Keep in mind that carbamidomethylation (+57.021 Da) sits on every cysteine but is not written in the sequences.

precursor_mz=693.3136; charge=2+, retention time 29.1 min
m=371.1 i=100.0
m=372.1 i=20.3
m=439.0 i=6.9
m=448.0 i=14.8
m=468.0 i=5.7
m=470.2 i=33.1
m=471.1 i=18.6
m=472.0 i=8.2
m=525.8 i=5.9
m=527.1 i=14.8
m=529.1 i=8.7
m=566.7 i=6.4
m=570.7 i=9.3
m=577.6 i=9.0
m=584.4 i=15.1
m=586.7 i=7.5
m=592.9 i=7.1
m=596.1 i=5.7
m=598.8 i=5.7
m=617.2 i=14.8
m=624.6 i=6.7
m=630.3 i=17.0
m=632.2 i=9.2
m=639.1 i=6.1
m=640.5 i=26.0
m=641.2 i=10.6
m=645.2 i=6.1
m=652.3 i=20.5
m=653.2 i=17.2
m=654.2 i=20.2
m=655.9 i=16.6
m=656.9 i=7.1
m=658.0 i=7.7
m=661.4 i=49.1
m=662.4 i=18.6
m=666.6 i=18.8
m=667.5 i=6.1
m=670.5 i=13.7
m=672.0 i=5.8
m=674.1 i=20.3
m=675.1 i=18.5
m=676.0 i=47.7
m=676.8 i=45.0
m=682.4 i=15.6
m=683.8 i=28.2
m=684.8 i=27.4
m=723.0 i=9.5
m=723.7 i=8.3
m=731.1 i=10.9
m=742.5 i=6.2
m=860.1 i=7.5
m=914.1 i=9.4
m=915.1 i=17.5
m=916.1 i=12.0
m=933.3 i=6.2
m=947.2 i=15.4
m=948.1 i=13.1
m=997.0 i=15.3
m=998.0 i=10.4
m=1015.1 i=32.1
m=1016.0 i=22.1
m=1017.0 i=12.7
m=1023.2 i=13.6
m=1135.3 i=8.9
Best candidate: M[Oxidation]AGYSEGM[Oxidation]GVPVR
Match confidence: 99%
Monoisotopic mass: 1384.6115 Da
Precursor error: +0.8 ppm
Matched intensity: 28%
Cleavages seen: 7 of 12
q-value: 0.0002
Ion assignments:
y3	371.1
y4	470.2
y5	527.1
y6	674.1
y7	731.1
y8	860.1
y9	947.2
b4	439.0
b5	525.8
b10	1015.1
y3 M+1	372.1
b10 M+1	1016.0

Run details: Protein cleavage by trypsin. Peptides were fragmented with CID. Expect fragment mass errors of up to 0.5 m/z.